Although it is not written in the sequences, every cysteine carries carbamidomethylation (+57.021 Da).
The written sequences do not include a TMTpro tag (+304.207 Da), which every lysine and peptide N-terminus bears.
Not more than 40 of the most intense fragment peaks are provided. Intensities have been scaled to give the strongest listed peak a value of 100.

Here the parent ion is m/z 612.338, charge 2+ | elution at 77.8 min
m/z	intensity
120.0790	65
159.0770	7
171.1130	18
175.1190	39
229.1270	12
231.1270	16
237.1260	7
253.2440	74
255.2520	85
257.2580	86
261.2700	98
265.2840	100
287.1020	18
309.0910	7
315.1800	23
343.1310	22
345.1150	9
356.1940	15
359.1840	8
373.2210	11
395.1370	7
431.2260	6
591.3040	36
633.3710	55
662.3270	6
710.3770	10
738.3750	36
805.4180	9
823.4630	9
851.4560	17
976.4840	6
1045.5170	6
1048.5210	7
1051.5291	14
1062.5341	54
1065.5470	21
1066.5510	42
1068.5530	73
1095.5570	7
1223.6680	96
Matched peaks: 175.1190 y1, 373.2210 y3, 633.3710 y5, 805.4180 y7, 591.3040 b3, 738.3750 b4, 851.4560 b5, 356.1940 y3-NH3, 710.3770 a4, 823.4630 a5, 1223.6680 parent, 120.0790 immonium F
Ranking:
- NGDFLPTR (confidence 0.99)
Mods: only the fixed ones
Formula: C48[13C]7H87N13[15N]2O16
Monoisotopic mass: 1222.6631 Da
Matched intensity: 32%
Bonds covered: 5 of 7
Precursor neutral mass: 1222.661 Da
Order taken from the database: G2-D3, P6-T7

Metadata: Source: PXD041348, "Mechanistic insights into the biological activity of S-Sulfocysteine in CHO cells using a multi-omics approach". The sample under study is from Cricetulus griseus. The sample: run type: fraction series; strain: CHO-K1 GS; material: cells; extract: tryptic peptides, high pH reversed-phase fraction; fraction: fraction 2. Peptides were generated by digestion with trypsin. The data come from timsTOF Pro.